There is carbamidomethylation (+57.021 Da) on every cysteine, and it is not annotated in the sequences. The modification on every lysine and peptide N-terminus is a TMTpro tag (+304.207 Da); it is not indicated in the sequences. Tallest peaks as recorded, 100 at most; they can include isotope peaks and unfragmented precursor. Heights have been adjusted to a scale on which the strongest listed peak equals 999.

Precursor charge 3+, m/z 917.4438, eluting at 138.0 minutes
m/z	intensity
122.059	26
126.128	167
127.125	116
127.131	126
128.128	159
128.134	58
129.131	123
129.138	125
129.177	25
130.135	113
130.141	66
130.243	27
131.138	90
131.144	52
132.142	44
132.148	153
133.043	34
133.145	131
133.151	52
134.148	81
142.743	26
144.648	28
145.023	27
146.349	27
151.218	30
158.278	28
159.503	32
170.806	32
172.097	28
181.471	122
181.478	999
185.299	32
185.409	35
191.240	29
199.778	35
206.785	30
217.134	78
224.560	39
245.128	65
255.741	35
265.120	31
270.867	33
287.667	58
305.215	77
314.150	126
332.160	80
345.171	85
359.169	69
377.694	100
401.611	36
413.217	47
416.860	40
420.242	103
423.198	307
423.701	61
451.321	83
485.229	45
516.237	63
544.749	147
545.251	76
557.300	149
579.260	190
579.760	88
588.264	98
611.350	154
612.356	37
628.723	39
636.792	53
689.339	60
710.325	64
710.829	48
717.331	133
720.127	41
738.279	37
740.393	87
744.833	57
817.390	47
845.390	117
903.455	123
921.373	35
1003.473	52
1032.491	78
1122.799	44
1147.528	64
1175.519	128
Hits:
1. DHCQWGSPFSVIEYECK (confidence 0.99)
Modifications: only the fixed ones; Monoisotopic mass: 2749.3126 Da; Measured neutral mass: 2749.310 Da; Order not fixed by the main ion series: S10-I12
Identified fragments: 423.198 [b_4^2+], 579.260 [b_7-18^2+], 126.128 [reporter], 128.128 [reporter], 611.350 [y_2], 132.148 [reporter], 557.300 [b_2], 544.749 [b_6^2+], 717.331 [b_3], 133.145 [reporter], 1175.519 [b_7], 314.150 [int SPF-18], 127.131 [reporter], 129.138 [reporter], 129.131 [reporter], 903.455 [y_4], 845.390 [b_4], 127.125 [reporter], 130.135 [reporter], 420.242 [b_1], 588.264 [b_7^2+], 131.138 [reporter], 579.760 [b_7-18^2+ iso1], 740.393 [y_3], 451.321 [y_1], 134.148 [reporter], 332.160 [int SPF], 1032.491 [y_5], 217.134 [int PF-28], 305.215 [tag ion], 545.251 [b_6^2+ iso1], 359.169 [b_3^2+], 130.141 [reporter], 245.128 [int PF], 710.325 [b_9^2+], 1147.528 [a_7], 516.237 [b_5^2+], 423.701 [b_4^2+ iso1], 689.339 [a_3], 128.134 [reporter], 744.833 [b_10-18^2+], 636.792 [b_8^2+], 131.144 [reporter], 133.151 [reporter], 710.829 [b_9^2+ iso1], 817.390 [a_4], 132.142 [reporter], 612.356 [y_2 iso1], 133.043 [imm. C(cam)]

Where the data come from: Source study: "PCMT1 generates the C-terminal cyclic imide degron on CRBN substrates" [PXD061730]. The study's record names Homo sapiens and Mus musculus. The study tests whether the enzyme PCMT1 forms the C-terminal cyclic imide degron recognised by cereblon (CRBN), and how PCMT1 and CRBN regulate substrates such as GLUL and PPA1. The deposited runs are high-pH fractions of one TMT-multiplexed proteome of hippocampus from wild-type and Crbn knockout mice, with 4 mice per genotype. Digest: trypsin. Data were collected with HCD fragmentation on Orbitrap Eclipse.